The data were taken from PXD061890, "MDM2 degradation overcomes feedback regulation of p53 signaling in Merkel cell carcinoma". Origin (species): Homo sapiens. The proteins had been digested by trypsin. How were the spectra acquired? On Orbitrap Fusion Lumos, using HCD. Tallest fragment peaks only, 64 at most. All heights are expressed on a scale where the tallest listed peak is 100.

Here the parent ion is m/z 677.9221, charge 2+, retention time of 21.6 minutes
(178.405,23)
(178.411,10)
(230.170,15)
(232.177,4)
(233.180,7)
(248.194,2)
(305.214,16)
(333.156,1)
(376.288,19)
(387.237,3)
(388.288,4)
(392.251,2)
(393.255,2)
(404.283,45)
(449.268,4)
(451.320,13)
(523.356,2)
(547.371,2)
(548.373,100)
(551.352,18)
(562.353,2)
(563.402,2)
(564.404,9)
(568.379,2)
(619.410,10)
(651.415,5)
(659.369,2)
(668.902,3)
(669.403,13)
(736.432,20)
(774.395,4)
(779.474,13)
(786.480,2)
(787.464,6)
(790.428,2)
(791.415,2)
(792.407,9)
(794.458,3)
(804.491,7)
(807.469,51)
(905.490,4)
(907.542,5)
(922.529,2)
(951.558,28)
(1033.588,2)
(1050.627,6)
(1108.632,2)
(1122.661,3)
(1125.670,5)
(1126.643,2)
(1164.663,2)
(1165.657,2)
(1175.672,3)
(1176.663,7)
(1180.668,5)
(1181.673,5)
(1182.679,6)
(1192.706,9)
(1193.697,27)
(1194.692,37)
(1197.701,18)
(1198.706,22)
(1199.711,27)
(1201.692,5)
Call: [+304.2071]-VFQGAPK[+304.2071] [strong, 95%]
Mods: a TMTpro tag on the N-terminus and a TMTpro tag on K7
Chemical formula: C51[13C]14H105N11[15N]4O15
Monoisotopic mass: 1353.8266 Da
Precursor mass error: +2.3 ppm
Matched intensity: 53%
Taxon: Homo sapiens
Ion assignments: 451.32 [y1]; 548.37 [y2]; 619.41 [y3]; 804.49 [y5]; 951.56 [y6]; 404.28 [b1]; 551.35 [b2]; 736.43 [b4]; 807.47 [b5]; 787.46 [y5-NH3]; 376.29 [a1]; 523.36 [a2]; 651.42 [a3]; 779.47 [a5]; 669.40 [precursor-NH3²⁺]; 333.16 [FQG internal]; 305.21 [tag ion]